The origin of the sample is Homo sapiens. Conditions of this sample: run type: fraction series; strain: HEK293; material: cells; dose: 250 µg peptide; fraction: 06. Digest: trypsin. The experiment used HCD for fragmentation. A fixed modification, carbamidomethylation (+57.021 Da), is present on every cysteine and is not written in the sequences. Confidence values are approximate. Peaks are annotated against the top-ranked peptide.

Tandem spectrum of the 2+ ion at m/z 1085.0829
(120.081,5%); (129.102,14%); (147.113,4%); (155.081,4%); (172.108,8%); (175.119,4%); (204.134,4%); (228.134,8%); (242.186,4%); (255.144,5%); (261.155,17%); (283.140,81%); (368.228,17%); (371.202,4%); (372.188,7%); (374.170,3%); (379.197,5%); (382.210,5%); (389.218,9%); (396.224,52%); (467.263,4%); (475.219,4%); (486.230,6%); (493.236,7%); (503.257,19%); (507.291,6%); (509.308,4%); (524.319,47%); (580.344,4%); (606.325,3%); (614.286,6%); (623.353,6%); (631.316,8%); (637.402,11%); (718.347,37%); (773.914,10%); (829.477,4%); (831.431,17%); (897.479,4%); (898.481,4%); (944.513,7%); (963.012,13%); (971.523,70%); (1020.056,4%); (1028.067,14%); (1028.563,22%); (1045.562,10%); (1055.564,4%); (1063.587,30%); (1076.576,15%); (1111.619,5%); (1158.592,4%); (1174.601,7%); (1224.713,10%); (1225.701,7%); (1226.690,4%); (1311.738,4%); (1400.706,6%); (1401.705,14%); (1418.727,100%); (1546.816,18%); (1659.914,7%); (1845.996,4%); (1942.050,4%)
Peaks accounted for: 1418.73 -> y13; 283.14 -> int PGQ; 971.52 -> y18^2; 396.22 -> int LPGQ; 524.32 -> int PGQLK; 718.35 -> y7; 1028.56 -> y19^2 isotope; 503.26 -> y5; 1546.82 -> y14; 831.43 -> y8; 261.16 -> y3; 1076.58 -> precursor-17^2; 1028.07 -> y19^2; 129.10 -> y1-18; 1401.71 -> y13-17; 963.01 -> y18-17^2; 1045.56 -> y10; 773.91 -> y14^2; 389.22 -> y4; 631.32 -> y6; 228.13 -> b2; 372.19 -> y4-17; 493.24 -> b5-17; 1174.60 -> y11; 1659.91 -> y15; 944.51 -> y9; 623.35 -> b6; 486.23 -> y5-17; 614.29 -> y6-17; 1400.71 -> y13-18; 382.21 -> b4; 120.08 -> imm(F); 147.11 -> y1; 155.08 -> int PG; 371.20 -> y4-18; 242.19 -> int LK; 1942.05 -> y18; 475.22 -> int PFET; 204.13 -> y2; 606.33 -> b6-17; 374.17 -> int PFE
Interpretation: [Carbamyl]-ALPGQLKPFETLLSQNQGGK
Estimated confidence: near certain, 99%
Monoisotopic mass: 2168.1590 Da; Error: -3.6 ppm; Bonds covered: 17 of 19